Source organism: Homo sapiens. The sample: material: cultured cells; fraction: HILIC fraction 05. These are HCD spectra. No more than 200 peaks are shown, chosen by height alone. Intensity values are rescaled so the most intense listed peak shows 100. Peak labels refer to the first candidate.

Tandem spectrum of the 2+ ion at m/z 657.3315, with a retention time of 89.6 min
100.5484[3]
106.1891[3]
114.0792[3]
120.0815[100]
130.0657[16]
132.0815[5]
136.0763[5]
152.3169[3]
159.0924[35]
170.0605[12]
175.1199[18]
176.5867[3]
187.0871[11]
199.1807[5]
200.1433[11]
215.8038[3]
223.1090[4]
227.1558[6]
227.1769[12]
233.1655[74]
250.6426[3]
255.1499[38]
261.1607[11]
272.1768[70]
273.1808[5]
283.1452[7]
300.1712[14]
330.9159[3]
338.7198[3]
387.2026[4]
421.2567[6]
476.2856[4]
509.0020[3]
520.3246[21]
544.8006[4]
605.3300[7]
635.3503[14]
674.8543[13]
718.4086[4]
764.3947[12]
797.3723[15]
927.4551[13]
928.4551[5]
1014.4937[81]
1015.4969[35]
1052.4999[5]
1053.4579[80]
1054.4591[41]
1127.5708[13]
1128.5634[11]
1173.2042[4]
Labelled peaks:
175.12  y1 +R
421.26  y3 +FV
520.32  y4 +V
635.35  y5 +D
764.39  y6 +E
927.46  y7 +Y
1014.49  y8 +S
1127.57  y9 +L
300.17  b2 +WL
387.20  b3 +S
272.18  a2
120.08  imm F
136.08  imm Y
159.09  imm W
273.18  a2 isotope
928.46  y7 isotope
1015.50  y8 isotope
Proposed sequence: WLSYEDVFVR
Match confidence: secure, 99%
Competing matches: n/a
Modified residues: none
Formula: C63H88N14O17
Theoretical neutral mass: 1312.6452 Da
Intensity explained: 51%
Bond coverage: 8 of 9
Protein: Fatty acid CoA ligase Acsl3 (ACSL3, O95573)
Measured neutral mass: 1312.648 Da